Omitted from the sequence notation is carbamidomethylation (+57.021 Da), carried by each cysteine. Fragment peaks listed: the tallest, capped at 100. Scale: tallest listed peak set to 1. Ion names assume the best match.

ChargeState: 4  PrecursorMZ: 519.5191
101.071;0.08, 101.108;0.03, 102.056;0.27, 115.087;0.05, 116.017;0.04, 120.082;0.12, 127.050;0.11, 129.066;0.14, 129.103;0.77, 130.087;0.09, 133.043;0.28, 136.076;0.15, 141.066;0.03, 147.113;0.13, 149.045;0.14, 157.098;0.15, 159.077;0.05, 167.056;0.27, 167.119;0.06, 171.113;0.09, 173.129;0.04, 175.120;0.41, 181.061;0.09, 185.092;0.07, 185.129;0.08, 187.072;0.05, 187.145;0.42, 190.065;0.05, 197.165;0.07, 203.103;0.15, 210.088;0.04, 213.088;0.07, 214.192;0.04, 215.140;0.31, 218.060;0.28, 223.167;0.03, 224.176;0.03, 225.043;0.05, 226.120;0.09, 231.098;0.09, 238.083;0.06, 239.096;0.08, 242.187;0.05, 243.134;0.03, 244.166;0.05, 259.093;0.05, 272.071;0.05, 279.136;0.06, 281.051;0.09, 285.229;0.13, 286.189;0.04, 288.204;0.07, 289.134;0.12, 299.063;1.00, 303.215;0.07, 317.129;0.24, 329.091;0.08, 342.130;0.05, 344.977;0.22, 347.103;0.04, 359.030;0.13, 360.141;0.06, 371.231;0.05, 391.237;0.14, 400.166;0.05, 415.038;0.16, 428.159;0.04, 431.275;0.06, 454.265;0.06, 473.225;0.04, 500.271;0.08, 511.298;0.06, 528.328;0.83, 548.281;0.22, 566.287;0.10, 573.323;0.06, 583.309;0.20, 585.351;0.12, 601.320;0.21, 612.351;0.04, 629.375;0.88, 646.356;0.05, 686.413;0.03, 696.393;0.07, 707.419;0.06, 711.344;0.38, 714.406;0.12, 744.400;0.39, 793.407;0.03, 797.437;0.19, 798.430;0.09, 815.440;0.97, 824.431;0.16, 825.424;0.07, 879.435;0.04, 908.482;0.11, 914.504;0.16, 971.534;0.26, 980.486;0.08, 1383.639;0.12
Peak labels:
ion	m/z
y1 +R	175.120
y2 +K	303.215
y3 +Q	431.275
y4 +P	528.328
y5 +T	629.375
y6 +D	744.400
y8 +VA	914.504
y9 +G	971.534
y10^2 +C	566.287
b2 +KL	242.187
b3 +E	371.231
b4 +E	500.271
b5 +T	601.320
b6 +L	714.406
y2-17	286.189
y4-17	511.298
y5-17	612.351
b2-18	224.176
b5-18	583.309
b6-18	696.393
b7-18	797.437
b7-17	798.430
a1	101.108
a2	214.192
a5	573.323
a6	686.413
internal CGV	317.129
internal ECG-18	329.091
internal EET-18	342.130
internal ECG	347.103
internal EET	360.141
internal LEET	473.225
imm(Q)	101.071
imm(E)	102.056
imm(C(cam))	133.043
ID: KLEETLTECGVADTPQKR
ID confidence: 99%
Modified residues: only the fixed ones
Formula: C86H147N25O32S
Calculated mass: 2074.0365 Da
Precursor error: +5.2 ppm
Protein: Uncharacterized protein (HMPREF9195_01359, A0AA87TGH2)
Measured neutral mass: 2074.047 Da
Residues whose order the peaks leave open: K1-L2, T7-E8, V11-A12

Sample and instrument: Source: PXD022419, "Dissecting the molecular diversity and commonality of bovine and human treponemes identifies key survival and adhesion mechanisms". Experimental condition: organism: Treponema sp. T19; material: cell pellet. Proteolytic enzyme: trypsin. The instrument in this experiment was Q Exactive.